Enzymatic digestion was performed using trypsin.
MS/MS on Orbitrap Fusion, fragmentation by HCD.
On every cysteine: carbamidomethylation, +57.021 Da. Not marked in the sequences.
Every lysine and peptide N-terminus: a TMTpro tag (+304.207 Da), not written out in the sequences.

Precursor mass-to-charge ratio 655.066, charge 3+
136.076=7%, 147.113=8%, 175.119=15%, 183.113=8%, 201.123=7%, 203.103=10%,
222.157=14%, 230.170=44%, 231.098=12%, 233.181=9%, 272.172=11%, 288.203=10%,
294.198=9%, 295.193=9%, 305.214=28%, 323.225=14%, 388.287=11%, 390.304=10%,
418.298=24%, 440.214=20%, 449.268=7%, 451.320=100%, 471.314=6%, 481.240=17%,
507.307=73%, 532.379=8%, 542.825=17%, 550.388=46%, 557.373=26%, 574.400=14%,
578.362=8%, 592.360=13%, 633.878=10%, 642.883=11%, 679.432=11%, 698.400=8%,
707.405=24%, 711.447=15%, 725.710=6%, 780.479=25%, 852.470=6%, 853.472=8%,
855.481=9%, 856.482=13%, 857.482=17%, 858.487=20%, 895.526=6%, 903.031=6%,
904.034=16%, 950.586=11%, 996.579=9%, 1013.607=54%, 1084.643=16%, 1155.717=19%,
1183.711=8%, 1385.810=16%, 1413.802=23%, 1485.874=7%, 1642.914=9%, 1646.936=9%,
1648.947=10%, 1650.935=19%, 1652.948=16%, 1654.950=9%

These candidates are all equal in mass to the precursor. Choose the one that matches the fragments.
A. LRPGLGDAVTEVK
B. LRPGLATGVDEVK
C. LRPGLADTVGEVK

A, that is, LRPGLGDAVTEVK.

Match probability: 99%
Assigned peaks: y1 (451.320), y2 (550.388), y3 (679.432), y4 (780.479), y6 (950.586), b1 (418.298), b2 (574.400), b7 (1013.607), b7^2 (507.307), b8 (1084.643), b8^2 (542.825), b9 (1183.711), b9^2 (592.360), b10^2 (642.883), b11 (1413.802), b11^2 (707.405), y2-H2O (532.379), b2-NH3 (557.373), b4-NH3 (711.447), b7-NH3 (996.579), b10-H2O^2 (633.878), b11-H2O^2 (698.400), a1 (390.304), a9 (1155.717), a11 (1385.810), int VT-H2O (183.113), int VT (201.123), int TE-CO (203.103), int TE (231.098), int PGLGD (440.214), whole tag (305.214)